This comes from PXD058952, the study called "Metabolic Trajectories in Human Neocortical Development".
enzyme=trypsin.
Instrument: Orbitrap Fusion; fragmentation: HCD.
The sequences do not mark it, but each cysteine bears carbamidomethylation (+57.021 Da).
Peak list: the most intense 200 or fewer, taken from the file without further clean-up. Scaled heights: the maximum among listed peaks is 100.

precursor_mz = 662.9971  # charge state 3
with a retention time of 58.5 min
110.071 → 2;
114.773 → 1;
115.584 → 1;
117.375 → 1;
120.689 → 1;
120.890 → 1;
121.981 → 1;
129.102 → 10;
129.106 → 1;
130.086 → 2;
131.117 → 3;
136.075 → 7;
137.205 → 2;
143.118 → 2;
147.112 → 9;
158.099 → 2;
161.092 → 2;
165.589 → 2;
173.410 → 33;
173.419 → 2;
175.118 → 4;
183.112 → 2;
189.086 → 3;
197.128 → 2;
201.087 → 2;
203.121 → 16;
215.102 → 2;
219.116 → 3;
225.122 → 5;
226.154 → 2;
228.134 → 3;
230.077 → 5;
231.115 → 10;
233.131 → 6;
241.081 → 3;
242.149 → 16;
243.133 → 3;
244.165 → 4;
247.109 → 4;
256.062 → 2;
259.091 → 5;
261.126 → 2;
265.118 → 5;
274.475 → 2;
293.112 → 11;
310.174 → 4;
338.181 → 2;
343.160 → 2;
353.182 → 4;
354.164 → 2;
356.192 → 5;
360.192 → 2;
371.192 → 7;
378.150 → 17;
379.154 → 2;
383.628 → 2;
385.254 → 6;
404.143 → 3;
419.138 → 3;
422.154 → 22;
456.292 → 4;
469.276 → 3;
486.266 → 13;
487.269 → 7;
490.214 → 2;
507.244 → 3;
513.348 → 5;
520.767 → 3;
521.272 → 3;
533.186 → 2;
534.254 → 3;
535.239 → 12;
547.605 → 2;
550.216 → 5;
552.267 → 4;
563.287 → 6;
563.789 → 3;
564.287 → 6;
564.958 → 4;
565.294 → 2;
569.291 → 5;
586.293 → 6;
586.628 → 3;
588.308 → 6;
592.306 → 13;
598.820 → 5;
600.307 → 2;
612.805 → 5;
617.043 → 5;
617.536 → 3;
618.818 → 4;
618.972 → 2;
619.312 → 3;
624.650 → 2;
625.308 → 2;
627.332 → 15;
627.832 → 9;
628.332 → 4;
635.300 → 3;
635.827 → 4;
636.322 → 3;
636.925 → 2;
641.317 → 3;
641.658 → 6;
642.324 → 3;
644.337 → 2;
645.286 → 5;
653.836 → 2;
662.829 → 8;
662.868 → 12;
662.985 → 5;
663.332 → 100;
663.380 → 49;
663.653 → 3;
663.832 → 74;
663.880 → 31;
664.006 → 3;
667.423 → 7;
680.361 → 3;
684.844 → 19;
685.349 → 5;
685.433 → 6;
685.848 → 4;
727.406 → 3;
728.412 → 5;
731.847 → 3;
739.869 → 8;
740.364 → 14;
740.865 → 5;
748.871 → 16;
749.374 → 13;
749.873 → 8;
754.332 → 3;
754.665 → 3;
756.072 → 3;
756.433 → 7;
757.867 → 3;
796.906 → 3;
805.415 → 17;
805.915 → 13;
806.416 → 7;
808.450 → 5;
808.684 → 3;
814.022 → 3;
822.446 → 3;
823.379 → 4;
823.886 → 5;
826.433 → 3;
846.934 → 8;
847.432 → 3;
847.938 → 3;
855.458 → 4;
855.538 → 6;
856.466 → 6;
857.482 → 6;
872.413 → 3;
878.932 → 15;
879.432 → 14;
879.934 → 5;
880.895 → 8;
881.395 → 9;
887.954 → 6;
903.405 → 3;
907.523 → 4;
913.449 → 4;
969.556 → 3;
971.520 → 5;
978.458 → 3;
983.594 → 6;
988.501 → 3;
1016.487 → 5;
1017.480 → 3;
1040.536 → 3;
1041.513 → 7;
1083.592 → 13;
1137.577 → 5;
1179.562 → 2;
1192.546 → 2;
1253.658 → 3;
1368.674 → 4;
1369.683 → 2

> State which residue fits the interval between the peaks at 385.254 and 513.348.
The two peaks differ by 128.094; this matches lysine (K), residue mass 128.095.

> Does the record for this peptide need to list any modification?
Yes. The peptide carries the following: oxidation on M3.

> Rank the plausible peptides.
MVM(+15.99)IQDGPQNTGADKPLR [probable, 95%]

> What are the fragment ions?
175.118 is y1 | 203.121 is a2 | 231.115 is b2 | 360.192 is VM(+15.99)I internal | 378.150 is b3 | 379.154 is b3 isotope | 385.254 is y3 | 486.266 is y9++ | 513.348 is y4 | 586.293 is y16+++ | 586.628 is y16+++ isotope | 598.820 is y11++ | 618.818 is y12-NH3++ | 619.312 is y17+++ | 627.332 is y12++ | 627.832 is y12++ isotope | 628.332 is y12++ 2nd isotope | 641.658 is parent-CH4SO+++ | 684.844 is y13++ | 685.349 is y13++ isotope | 685.848 is y13++ 2nd isotope | 739.869 is y14-H2O++ | 740.364 is y14-NH3++ | 740.865 is y14-NH3++ isotope | 748.871 is y14++ | 749.374 is y14++ isotope | 749.873 is y14++ 2nd isotope | 756.433 is y7 | 796.906 is y15-NH3++ | 805.415 is y15++ | 805.915 is y15++ isotope | 806.416 is y15++ 2nd isotope | 846.934 is y16-CH4SO++ | 847.432 is y16-CH4SO++ isotope | 847.938 is y16-CH4SO++ 2nd isotope | 857.482 is y8 | 878.932 is y16++ | 879.432 is y16++ isotope | 879.934 is y16++ 2nd isotope | 971.520 is y9 | 1253.658 is y12 | 1368.674 is y13 | 1369.683 is y13 isotope